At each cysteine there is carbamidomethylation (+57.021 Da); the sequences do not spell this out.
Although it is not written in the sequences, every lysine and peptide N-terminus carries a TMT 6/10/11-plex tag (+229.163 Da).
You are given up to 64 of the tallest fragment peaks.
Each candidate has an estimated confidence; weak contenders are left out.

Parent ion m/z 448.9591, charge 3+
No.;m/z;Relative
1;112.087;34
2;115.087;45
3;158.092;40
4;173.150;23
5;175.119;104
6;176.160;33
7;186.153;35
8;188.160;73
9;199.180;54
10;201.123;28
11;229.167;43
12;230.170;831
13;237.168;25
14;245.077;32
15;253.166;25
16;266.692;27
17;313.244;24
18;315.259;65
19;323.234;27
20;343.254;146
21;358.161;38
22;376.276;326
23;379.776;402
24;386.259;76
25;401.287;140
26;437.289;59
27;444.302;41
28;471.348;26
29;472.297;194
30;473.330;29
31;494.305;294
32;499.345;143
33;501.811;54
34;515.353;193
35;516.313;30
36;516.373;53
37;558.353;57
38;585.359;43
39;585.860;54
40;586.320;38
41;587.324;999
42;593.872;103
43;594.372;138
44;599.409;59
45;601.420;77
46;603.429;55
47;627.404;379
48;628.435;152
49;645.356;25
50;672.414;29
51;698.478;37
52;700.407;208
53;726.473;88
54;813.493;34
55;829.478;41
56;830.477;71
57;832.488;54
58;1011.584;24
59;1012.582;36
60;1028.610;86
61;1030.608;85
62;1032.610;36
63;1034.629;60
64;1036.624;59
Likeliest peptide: LEDLLRK [50%]; LEDIIRK [30%]; IEDLLRK [20%]
Precursor neutral mass: 1343.855 Da
Peak annotations (first sequence):
  587.324 b3
  230.170 cleaved tag
  379.776 y4^2
  376.276 y1
  700.407 b4
  472.297 b2
  515.353 y2-NH3
  628.435 y3-NH3
  343.254 b1
  315.259 a1
  437.289 y5^2
  501.811 y6^2
  444.302 a2
  358.161 int. EDL
  813.493 b5
  112.087 Imm-R-NH3
  245.077 int. ED
  672.414 a4
  323.234 y3^2
  266.692 y2^2

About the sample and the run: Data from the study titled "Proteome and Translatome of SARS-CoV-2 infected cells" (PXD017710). Source species: Homo sapiens. The sample: run type: fraction series; material: cells; fraction: 7. Proteolysis was carried out with trypsin. MS/MS on Q Exactive HF, fragmentation by HCD.